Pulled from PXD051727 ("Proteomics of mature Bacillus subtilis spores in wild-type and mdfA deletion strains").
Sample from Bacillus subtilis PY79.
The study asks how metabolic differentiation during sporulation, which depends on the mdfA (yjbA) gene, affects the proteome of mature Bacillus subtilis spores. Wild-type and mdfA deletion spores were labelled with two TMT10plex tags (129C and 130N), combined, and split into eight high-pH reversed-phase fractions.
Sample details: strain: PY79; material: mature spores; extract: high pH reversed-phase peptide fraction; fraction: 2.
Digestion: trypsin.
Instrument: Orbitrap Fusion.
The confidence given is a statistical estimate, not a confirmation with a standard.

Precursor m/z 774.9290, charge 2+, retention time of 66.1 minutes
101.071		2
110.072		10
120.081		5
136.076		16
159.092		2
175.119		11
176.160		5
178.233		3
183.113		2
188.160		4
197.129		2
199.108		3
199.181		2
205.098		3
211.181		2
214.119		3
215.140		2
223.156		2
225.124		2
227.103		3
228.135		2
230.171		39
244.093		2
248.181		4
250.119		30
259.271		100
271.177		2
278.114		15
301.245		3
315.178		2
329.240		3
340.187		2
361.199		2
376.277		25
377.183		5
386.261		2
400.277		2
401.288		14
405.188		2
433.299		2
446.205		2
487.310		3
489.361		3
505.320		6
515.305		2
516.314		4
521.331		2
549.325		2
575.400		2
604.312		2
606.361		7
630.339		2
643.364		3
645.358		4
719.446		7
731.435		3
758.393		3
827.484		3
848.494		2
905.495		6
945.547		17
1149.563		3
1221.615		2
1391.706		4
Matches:
#1 [+229.1629]-VGYGIADENLIR, probability 0.90
Elemental formula: C66[13C]4H114N17[15N]O21
Precursor error: -4.9 ppm
Cleavages seen: 6 of 11
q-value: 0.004
From protein: Histidinol-phosphate aminotransferase (hisC, P17731)
Residues: 232-243
Taxon: Bacillus subtilis
Peaks accounted for: imm(Y) (136.076), y1 (175.119), intact tag (230.171), y2-17 (271.177), a1 (301.245), b1 (329.240), b2 (386.261), y3 (401.288), a3 (521.331), b3 (549.325), b7 (905.495)